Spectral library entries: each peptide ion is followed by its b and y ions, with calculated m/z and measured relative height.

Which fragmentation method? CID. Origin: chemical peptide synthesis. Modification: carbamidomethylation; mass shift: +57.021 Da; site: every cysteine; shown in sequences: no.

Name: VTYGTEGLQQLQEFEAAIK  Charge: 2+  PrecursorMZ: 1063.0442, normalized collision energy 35
peak 331.234 I=7 y3
peak 364.187 I=1 b3
peak 402.271 I=17 y4
peak 421.208 I=1 b4
peak 522.256 I=3 b5
peak 531.314 I=17 y5
peak 651.298 I=9 b6
peak 678.382 I=30 y6
peak 708.320 I=4 b7
peak 709.388 I=3 y12^2+
peak 737.899 I=1 y13^2+
peak 802.420 I=4 y14^2+
peak 807.425 I=47 y7
peak 821.404 I=16 b8
peak 852.944 I=11 y15^2+
peak 881.455 I=26 y16^2+
peak 935.483 I=75 y8
peak 949.463 I=25 b9
peak 962.986 I=100 y17^2+
peak 1013.510 I=11 y18^2+
peak 1048.567 I=65 y9
peak 1077.521 I=11 b10
peak 1176.626 I=83 y10
peak 1190.605 I=26 b11
peak 1304.684 I=98 y11
peak 1318.664 I=13 b12
peak 1417.769 I=19 y12
peak 1447.706 I=14 b13
peak 1474.790 I=82 y13
peak 1594.775 I=7 b14
peak 1603.833 I=19 y14
peak 1704.880 I=4 y15
peak 1723.817 I=7 b15
peak 1761.902 I=6 y16
peak 1794.854 I=7 b16
peak 1865.892 I=7 b17
peak 1924.965 I=1 y17
peak 1978.976 I=3 b18

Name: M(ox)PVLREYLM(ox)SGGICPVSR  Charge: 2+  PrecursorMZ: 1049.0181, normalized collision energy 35
peak 344.164 I=1 b3
peak 361.219 I=1 y3
peak 457.248 I=4 b4
peak 458.272 I=8 y4
peak 540.252 I=2 y10^2+
peak 583.291 I=1 b9^2+
peak 613.349 I=5 b5
peak 618.303 I=8 y5
peak 655.318 I=1 b11^2+
peak 678.326 I=5 y12^2+
peak 731.387 I=2 y6
peak 740.370 I=5 b13^2+
peak 742.392 I=7 b6
peak 742.847 I=7 y13^2+
peak 788.408 I=9 y7
peak 820.386 I=17 b14^2+
peak 820.898 I=17 y14^2+
peak 845.430 I=13 y8
peak 868.912 I=100 b15^2+
peak 877.440 I=14 y15^2+
peak 905.455 I=5 b7
peak 918.446 I=91 b16^2+
peak 926.974 I=34 y16^2+
peak 932.462 I=11 y9
peak 961.962 I=7 b17^2+
peak 975.500 I=12 y17^2+
peak 1018.539 I=64 b8
peak 1079.497 I=6 y10
peak 1165.574 I=4 b9
peak 1192.581 I=8 y11
peak 1252.606 I=3 b10
peak 1309.628 I=2 b11
peak 1355.645 I=10 y12
peak 1366.649 I=3 b12
peak 1479.733 I=5 b13
peak 1484.687 I=10 y13
peak 1639.764 I=5 b14
peak 1640.788 I=3 y14
peak 1736.817 I=3 b15
peak 1753.872 I=1 y15
peak 1835.885 I=9 b16
peak 1852.941 I=1 y16
peak 1949.994 I=1 y17

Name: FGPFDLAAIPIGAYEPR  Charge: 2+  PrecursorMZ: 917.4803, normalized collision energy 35
peak 272.172 I=1 y2
peak 302.150 I=1 b3
peak 401.214 I=1 y3
peak 449.218 I=1 b4
peak 451.740 I=1 y8^2+
peak 508.282 I=1 y9^2+
peak 564.245 I=7 b5
peak 564.278 I=7 y4
peak 579.319 I=1 y11^2+
peak 635.315 I=2 y5
peak 677.329 I=4 b6
peak 692.336 I=6 y6
peak 693.375 I=2 y13^2+
peak 748.366 I=7 b7
peak 766.909 I=1 y14^2+
peak 805.420 I=1 y7
peak 815.435 I=4 y15^2+
peak 819.404 I=18 b8
peak 902.473 I=100 y8
peak 932.488 I=25 b9
peak 1015.557 I=21 y9
peak 1029.540 I=1 b10
peak 1086.594 I=19 y10
peak 1142.625 I=3 b11
peak 1157.631 I=14 y11
peak 1199.646 I=1 b12
peak 1270.683 I=6 b13
peak 1270.715 I=6 y12
peak 1385.742 I=2 y13
peak 1433.746 I=1 b14
peak 1532.811 I=1 y14
peak 1562.789 I=3 b15
peak 1659.842 I=1 b16

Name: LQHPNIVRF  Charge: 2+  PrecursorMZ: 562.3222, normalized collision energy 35
peak 166.086 I=1 y1
peak 242.150 I=6 b2
peak 322.187 I=4 y2
peak 352.198 I=1 b6^2+
peak 373.221 I=7 y6^2+
peak 379.209 I=35 b3
peak 421.256 I=4 y3
peak 441.751 I=100 y7^2+
peak 476.262 I=1 b4
peak 479.783 I=17 b8^2+
peak 505.780 I=2 y8^2+
peak 534.340 I=4 y4
peak 590.305 I=1 b5
peak 648.383 I=5 y5
peak 703.389 I=3 b6
peak 745.436 I=79 y6
peak 802.457 I=3 b7
peak 882.494 I=31 y7
peak 958.558 I=3 b8
peak 1010.553 I=1 y8

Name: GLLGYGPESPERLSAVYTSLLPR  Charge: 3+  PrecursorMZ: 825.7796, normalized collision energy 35
peak 272.172 I=15 y2
peak 284.197 I=2 b3
peak 341.218 I=2 b4
peak 385.256 I=17 y3
peak 425.245 I=1 y7^2+
peak 498.340 I=11 y4
peak 504.282 I=8 b5
peak 510.298 I=1 y9^2+
peak 553.814 I=1 y10^2+
peak 561.303 I=6 b6
peak 585.372 I=22 y5
peak 610.356 I=1 y11^2+
peak 628.817 I=2 b12^2+
peak 658.356 I=3 b7
peak 685.359 I=10 b13^2+
peak 686.420 I=34 y6
peak 688.406 I=4 y12^2+
peak 728.875 I=17 b14^2+
peak 752.928 I=4 y13^2+
peak 764.394 I=25 b15^2+
peak 787.398 I=5 b8
peak 801.454 I=14 y14^2+
peak 813.928 I=52 b16^2+
peak 844.970 I=9 y15^2+
peak 849.483 I=45 y7
peak 874.430 I=3 b9
peak 895.460 I=24 b17^2+
peak 909.491 I=2 y16^2+
peak 945.983 I=22 b18^2+
peak 948.551 I=22 y8
peak 958.018 I=59 y17^2+
peak 971.483 I=4 b10
peak 986.529 I=100 y18^2+
peak 989.499 I=9 b19^2+
peak 1019.588 I=12 y9
peak 1046.042 I=30 b20^2+
peak 1068.060 I=36 y19^2+
peak 1096.571 I=53 y20^2+
peak 1100.526 I=2 b11
peak 1102.583 I=69 b21^2+
peak 1106.620 I=10 y10
peak 1151.110 I=3 b22^2+
peak 1153.113 I=4 y21^2+
peak 1209.655 I=1 y22^2+
peak 1219.704 I=1 y11
peak 1256.627 I=1 b12
peak 1369.711 I=1 b13
peak 1375.806 I=1 y12
peak 1456.743 I=1 b14
peak 1504.848 I=1 y13
peak 1527.780 I=1 b15
peak 1626.849 I=1 b16
peak 1688.933 I=1 y15

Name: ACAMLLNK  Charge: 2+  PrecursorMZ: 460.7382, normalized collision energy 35
peak 147.113 I=1 y1
peak 232.075 I=26 b2
peak 244.166 I=2 y4^2+
peak 261.156 I=8 y2
peak 303.112 I=13 b3
peak 309.686 I=1 y5^2+
peak 345.204 I=1 y6^2+
peak 374.240 I=9 y3
peak 425.220 I=15 y7^2+
peak 434.153 I=4 b4
peak 487.324 I=10 y4
peak 547.237 I=8 b5
peak 618.364 I=31 y5
peak 660.321 I=10 b6
peak 689.401 I=100 y6
peak 774.364 I=2 b7
peak 849.432 I=1 y7

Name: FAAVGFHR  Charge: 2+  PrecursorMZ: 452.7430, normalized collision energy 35
peak 175.119 I=5 y1
peak 219.113 I=31 b2
peak 258.638 I=3 y4^2+
peak 290.150 I=34 b3
peak 308.172 I=6 y5^2+
peak 312.178 I=6 y2
peak 343.690 I=51 y6^2+
peak 365.687 I=1 b7^2+
peak 379.209 I=12 y7^2+
peak 389.218 I=13 b4
peak 446.240 I=1 b5
peak 459.246 I=9 y3
peak 516.268 I=100 y4
peak 593.308 I=2 b6
peak 615.336 I=36 y5
peak 686.373 I=47 y6
peak 730.367 I=5 b7
peak 757.410 I=4 y7